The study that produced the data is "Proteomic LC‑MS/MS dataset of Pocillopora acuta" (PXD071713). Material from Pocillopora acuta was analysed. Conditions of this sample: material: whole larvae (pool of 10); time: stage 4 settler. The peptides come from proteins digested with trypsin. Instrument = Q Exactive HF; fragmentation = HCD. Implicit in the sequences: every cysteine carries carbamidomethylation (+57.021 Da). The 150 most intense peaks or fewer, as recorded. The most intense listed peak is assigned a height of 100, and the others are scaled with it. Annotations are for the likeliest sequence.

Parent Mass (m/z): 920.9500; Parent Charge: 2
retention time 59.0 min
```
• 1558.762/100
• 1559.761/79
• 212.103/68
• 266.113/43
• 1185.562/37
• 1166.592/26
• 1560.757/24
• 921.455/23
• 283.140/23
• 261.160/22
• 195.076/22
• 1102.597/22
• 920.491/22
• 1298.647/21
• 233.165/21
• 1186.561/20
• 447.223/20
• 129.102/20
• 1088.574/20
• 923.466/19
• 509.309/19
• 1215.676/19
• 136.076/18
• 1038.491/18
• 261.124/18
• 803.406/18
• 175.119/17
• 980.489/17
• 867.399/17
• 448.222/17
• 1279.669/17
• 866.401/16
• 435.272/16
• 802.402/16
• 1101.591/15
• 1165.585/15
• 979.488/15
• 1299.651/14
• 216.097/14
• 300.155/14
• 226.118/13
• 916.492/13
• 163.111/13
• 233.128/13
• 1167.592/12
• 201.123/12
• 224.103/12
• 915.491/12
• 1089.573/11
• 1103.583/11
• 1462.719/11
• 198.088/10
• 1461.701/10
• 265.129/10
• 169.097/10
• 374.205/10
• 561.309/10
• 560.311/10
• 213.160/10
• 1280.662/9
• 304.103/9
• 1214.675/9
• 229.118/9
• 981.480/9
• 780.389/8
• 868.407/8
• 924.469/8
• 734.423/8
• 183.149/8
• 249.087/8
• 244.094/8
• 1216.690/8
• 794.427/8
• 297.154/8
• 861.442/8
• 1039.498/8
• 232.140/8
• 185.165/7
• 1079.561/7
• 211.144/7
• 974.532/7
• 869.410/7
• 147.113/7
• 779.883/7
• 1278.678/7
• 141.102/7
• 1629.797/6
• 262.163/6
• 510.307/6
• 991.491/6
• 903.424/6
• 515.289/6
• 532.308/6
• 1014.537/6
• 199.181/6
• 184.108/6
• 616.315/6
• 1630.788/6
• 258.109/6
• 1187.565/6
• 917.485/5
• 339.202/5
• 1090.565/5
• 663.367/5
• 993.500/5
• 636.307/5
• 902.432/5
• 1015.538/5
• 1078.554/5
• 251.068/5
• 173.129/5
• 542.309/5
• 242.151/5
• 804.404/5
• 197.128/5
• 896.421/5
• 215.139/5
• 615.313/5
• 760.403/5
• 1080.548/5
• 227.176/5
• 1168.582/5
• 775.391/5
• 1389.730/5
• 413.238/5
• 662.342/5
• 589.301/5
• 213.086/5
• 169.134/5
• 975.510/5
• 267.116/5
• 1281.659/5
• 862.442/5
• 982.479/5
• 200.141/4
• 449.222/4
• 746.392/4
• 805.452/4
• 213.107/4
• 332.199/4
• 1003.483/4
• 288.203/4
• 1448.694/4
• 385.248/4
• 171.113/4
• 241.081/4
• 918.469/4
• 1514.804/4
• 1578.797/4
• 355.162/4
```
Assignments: 175.119 is y1, 288.203 is y2, 435.272 is y3, 794.427 is y6, 923.466 is y7, 1038.491 is y8, 1185.562 is y9, 1298.647 is y10, 1461.701 is y11, 1558.762 is y12, 779.883 is y12²⁺, 1629.797 is y13, 212.103 is b2, 283.140 is b3, 803.406 is b7, 195.076 is b2-NH3, 265.129 is b3-H2O, 266.113 is b3-NH3, 184.108 is a2, 374.205 is internal PYL, 636.307 is internal PYLFD, 136.076 is Y immonium, 213.107 is b2 iso1, 267.116 is b3-NH3 iso1, 780.389 is y12²⁺ iso1, 804.404 is b7 iso1, 924.469 is y7 iso1, 1039.498 is y8 iso1, 1186.561 is y9 iso1, 1187.565 is y9 iso2, 1299.651 is y10 iso1, 1559.761 is y12 iso1, 1560.757 is y12 iso2, 1630.788 is y13 iso1
Assignment: NPAPYLFDEMIDFLR
Probability: 99%
Also possible: none in contention
Mods: none; Elemental formula: C86H125N19O24S; Intensity explained: 39%; Bond coverage: 11 of 14; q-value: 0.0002; Source protein: Vitellogenin domain-containing protein (pdam_00007541, A0A3M6V559); Location: 439-453; Observed mass: 1839.885 Da
Probable second peptide in the scan: FLADIISVLGM(+15.99)TISEGR/2 at m/z 919.49, with 232.140 is y2, 261.160 is b2, 332.199 is b3, 447.223 is b4, 560.311 is b5, 866.401 is y8, 979.488 is y9, 1078.554 is y10, 1165.585 is y11, 1278.678 is y12